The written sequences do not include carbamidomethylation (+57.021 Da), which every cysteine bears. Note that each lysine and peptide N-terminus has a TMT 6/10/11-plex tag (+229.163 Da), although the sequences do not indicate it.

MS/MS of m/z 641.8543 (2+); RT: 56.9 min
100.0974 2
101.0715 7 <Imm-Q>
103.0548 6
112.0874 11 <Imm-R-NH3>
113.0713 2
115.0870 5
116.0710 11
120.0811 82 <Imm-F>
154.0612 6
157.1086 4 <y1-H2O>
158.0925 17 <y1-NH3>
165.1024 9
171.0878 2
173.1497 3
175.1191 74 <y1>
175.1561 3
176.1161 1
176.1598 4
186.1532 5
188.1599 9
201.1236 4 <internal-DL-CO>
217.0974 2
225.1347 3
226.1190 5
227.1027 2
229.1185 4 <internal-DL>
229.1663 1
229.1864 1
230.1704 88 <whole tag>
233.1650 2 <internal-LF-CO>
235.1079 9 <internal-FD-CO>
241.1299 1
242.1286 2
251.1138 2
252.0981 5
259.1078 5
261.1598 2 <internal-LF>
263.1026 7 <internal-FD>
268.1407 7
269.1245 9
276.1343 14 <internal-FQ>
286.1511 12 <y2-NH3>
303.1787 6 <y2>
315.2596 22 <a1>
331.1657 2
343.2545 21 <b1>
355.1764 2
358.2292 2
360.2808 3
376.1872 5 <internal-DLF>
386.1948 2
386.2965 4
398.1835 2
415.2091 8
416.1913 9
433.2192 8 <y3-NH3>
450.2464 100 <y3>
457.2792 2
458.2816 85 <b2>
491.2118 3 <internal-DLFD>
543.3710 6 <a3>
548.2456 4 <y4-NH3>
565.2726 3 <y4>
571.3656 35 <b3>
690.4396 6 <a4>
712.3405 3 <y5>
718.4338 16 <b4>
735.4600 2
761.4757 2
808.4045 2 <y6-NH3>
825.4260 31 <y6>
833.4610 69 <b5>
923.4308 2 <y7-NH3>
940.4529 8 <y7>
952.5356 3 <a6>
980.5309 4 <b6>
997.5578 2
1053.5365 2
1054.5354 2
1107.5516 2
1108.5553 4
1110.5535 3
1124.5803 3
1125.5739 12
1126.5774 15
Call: IDLFDFQR, 99%
Elemental formula: C57[13C]4H92N13[15N]O16
Share of listed intensity explained: 80%
Bond coverage: 7 of 7
Order taken from the database: none

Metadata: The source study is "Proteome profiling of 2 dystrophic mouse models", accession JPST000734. Taxon: Mus musculus. The proteins had been digested by trypsin. Peptides were fragmented with HCD and the spectra were recorded on Q Exactive.